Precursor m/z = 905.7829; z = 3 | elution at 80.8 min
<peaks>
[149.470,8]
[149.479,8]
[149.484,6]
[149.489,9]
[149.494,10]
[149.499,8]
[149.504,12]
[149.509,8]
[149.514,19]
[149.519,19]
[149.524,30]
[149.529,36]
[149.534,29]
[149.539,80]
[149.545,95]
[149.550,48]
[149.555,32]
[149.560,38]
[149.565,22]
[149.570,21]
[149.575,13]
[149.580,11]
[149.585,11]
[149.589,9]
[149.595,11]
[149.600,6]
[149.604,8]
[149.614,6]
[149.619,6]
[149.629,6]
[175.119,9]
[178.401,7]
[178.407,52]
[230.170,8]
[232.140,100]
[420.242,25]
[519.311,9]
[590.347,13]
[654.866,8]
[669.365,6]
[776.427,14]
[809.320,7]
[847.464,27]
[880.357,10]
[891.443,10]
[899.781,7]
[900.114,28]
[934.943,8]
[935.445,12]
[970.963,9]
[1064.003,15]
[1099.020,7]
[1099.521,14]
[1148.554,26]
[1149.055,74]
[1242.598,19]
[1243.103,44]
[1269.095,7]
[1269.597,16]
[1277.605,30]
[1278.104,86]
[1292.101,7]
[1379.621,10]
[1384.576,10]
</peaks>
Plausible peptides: unassigned

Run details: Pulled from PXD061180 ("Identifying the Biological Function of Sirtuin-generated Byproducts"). Species of origin: Homo sapiens. Experimental condition: strain: HCT116; material: cell lysate; extract: soluble fraction after 48-58 °C heat gradient; multiplexed treatments: water control, O-acetyl-ADP-ribose, ADP-ribose, nicotinamide, NAD, AMP (1 mM each). The digesting enzyme was trypsin. Acquisition: HCD on Orbitrap Fusion Lumos.